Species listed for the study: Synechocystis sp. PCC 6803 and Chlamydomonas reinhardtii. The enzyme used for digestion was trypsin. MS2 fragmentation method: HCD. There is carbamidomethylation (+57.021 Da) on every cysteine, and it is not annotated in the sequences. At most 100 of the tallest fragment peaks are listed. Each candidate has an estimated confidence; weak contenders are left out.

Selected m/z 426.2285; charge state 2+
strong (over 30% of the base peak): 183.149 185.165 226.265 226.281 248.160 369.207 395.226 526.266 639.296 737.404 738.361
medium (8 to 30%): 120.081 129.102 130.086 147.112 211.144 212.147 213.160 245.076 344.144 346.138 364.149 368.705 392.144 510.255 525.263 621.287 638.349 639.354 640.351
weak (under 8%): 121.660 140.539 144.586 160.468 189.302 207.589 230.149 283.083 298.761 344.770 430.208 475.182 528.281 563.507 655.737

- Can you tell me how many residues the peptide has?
  Its length is 7 residues.

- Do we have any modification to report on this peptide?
  No, there is none to report.

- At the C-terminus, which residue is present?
  Lysine (K)

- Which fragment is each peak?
  m/z 147.11: y1 +K
m/z 248.16: y2 +T
m/z 395.23: y3 +F
m/z 510.26: y4 +D
m/z 639.30: y5 +E
m/z 738.36: y6 +V
m/z 213.16: b2 +IV
m/z 129.10: y1-H2O
m/z 130.09: y1-NH3
m/z 230.15: y2-H2O
m/z 621.29: y5-H2O
m/z 185.17: a2
m/z 245.08: internal ED
m/z 344.14: internal VED
m/z 346.14: internal DFT-H2O
m/z 364.15: internal DFT
m/z 392.14: internal EDF
m/z 120.08: imm F

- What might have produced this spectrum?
  1. IVEDFTK	high